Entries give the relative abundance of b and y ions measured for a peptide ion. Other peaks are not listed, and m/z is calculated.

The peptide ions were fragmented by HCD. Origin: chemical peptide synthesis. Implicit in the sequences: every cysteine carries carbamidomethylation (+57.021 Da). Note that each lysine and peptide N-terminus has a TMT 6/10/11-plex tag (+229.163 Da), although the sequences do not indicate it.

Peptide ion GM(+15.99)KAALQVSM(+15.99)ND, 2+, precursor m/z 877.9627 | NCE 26
248.088 80 (y(2)); 395.123 170 (y(3)); 434.227 40 (b(2));
482.155 310 (y(4)); 523.825 100 (b(6)^2+); 581.224 140 (y(5));
587.855 539 (b(7)^2+); 637.389 999 (b(8)^2+); 680.905 549 (b(9)^2+);
709.282 120 (y(6)); 754.422 579 (b(10)^2+); 791.485 50 (b(3));
811.444 769 (b(11)^2+); 822.366 70 (y(7)); 862.522 130 (b(4));
893.403 30 (y(8)); 933.559 180 (b(5)); 1046.643 350 (b(6));
1174.702 300 (b(7)); 1273.770 390 (b(8)); 1321.698 50 (y(10));
1360.802 120 (b(9))

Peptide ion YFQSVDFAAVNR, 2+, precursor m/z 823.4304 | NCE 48
175.119 809 (y(1)); 289.162 190 (y(2)); 388.230 80 (y(3));
393.234 999 (b(1)); 459.267 70 (y(4)); 530.305 60 (y(5));
540.302 400 (b(2)); 668.361 370 (b(3)); 677.373 320 (y(6));
755.393 250 (b(4)); 792.400 30 (y(7)); 854.461 50 (b(5));
891.468 10 (y(8)); 969.488 360 (b(6)); 978.500 20 (y(9));
1116.556 20 (b(7))

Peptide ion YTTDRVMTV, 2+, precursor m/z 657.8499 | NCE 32
118.086 60 (y(1)); 219.134 480 (y(2)); 350.174 50 (y(3));
393.234 480 (b(1)); 433.732 779 (b(5)^2+); 483.266 130 (b(6)^2+);
494.281 170 (b(2)); 548.787 500 (b(7)^2+); 595.329 120 (b(3));
599.310 579 (b(8)^2+); 605.344 949 (y(5)); 710.356 999 (b(4));
720.371 60 (y(6)); 821.419 210 (y(7)); 922.466 490 (y(8))

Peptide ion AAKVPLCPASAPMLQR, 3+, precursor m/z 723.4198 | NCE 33
175.119 230 (y(1)); 301.207 100 (b(1)); 303.178 30 (y(2));
365.255 260 (b(3)^2+); 372.244 50 (b(2)); 414.789 829 (b(4)^2+);
463.315 80 (b(5)^2+); 485.761 90 (y(9)^2+); 519.857 599 (b(6)^2+);
565.776 70 (y(10)^2+); 599.873 999 (b(7)^2+); 644.355 270 (y(5));
670.844 40 (y(12)^2+); 683.918 230 (b(9)^2+); 715.392 140 (y(6));
727.434 190 (b(10)^2+); 729.502 120 (b(3)); 762.952 180 (b(11)^2+);
802.424 210 (y(7)); 828.571 160 (b(4)); 873.461 120 (y(8));
876.999 60 (b(13)^2+); 899.007 40 (y(14)^2+); 934.526 40 (y(15)^2+);
970.514 719 (y(9)); 997.570 40 (b(15)^2+); 1130.545 200 (y(10));
1340.681 160 (y(12))

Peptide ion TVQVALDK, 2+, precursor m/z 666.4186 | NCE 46
331.218 969 (b(1)); 376.276 789 (y(1)); 430.286 669 (b(2));
491.303 190 (y(2)); 558.345 999 (b(3)); 604.387 170 (y(3));
675.424 220 (y(4)); 728.450 200 (b(5)); 774.492 90 (y(5));
841.534 30 (b(6)); 902.551 30 (y(6)); 956.561 40 (b(7))

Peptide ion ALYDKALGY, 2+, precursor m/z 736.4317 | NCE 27
301.207 190 (b(1)); 414.291 170 (b(2)); 525.323 160 (b(5)^2+);
560.842 430 (b(6)^2+); 577.355 90 (b(3)); 617.384 999 (b(7)^2+);
645.895 460 (b(8)^2+); 692.382 619 (b(4)); 780.482 569 (y(5));
895.509 120 (y(6)); 1058.572 180 (y(7)); 1171.656 170 (y(8))

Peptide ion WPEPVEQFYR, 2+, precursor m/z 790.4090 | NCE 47
175.119 999 (y(1)); 338.182 240 (y(2)); 416.250 829 (b(1));
485.251 170 (y(3)); 513.302 40 (b(2)); 534.261 30 (y(8)^2+);
613.309 360 (y(4)); 642.345 739 (b(3)); 739.398 50 (b(4));
742.352 120 (y(5)); 838.466 100 (b(5)); 841.420 60 (y(6));
938.473 410 (y(7)); 967.509 50 (b(6)); 1067.516 20 (y(8));
1164.568 110 (y(9))

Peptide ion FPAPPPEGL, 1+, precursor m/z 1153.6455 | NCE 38
132.102 10 (y(1)); 318.166 20 (y(3)); 377.239 619 (b(1));
415.219 260 (y(4)); 474.291 250 (b(2)); 512.271 999 (y(5));
545.328 450 (b(3)); 609.324 559 (y(6)); 642.381 40 (b(4))

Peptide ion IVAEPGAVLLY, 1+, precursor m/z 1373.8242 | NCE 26
442.323 120 (b(2)); 513.360 160 (b(3)); 642.402 999 (b(4));
732.429 390 (y(7)); 739.455 60 (b(5)); 796.477 70 (b(6));
861.472 40 (y(8)); 867.514 350 (b(7)); 932.509 20 (y(9));
966.582 679 (b(8)); 1031.577 20 (y(10)); 1079.666 629 (b(9));
1192.750 799 (b(10))

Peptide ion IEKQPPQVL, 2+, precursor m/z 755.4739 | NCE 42
132.102 60 (y(1)); 231.170 100 (y(2)); 343.254 240 (b(1));
359.229 10 (y(3)); 456.282 150 (y(4)); 472.297 310 (b(2));
479.310 999 (b(4)^2+); 527.837 290 (b(5)^2+); 553.334 490 (y(5));
576.363 40 (b(6)^2+); 640.392 260 (b(7)^2+); 689.927 20 (b(8)^2+);
829.555 130 (b(3)); 957.613 130 (b(4))

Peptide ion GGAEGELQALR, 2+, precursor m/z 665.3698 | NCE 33
175.119 779 (y(1)); 287.192 60 (b(1)); 288.203 50 (y(2));
344.213 50 (b(2)); 359.240 40 (y(3)); 415.250 160 (b(3));
487.299 40 (y(4)); 544.293 350 (b(4)); 600.383 380 (y(5));
601.314 120 (b(5)); 730.357 999 (b(6)); 786.447 340 (y(7));
843.441 390 (b(7)); 915.489 110 (y(8)); 971.500 440 (b(8));
1042.537 430 (b(9)); 1043.548 200 (y(10)); 1155.621 340 (b(10))

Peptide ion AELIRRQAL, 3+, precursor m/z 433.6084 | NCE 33
132.102 302 (y(1)); 203.139 93 (y(2)); 301.207 163 (b(1));
322.204 23 (y(5)^2+); 378.746 256 (y(6)^2+); 406.763 93 (b(5)^2+);
430.250 999 (b(2)); 435.288 558 (y(7)^2+); 484.814 349 (b(6)^2+);
487.299 93 (y(4)); 499.809 70 (y(8)^2+); 543.334 511 (b(3));
656.418 23 (b(4))

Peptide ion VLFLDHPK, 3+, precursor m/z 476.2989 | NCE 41
237.168 110 (y(2)^2+); 305.697 20 (y(3)^2+); 329.239 350 (b(1));
376.276 410 (y(1)); 442.323 450 (b(2)); 473.328 999 (y(2));
477.784 30 (b(6)^2+); 589.391 420 (b(3)); 610.387 20 (y(3));
702.475 90 (b(4)); 725.414 10 (y(4)); 817.502 400 (b(5))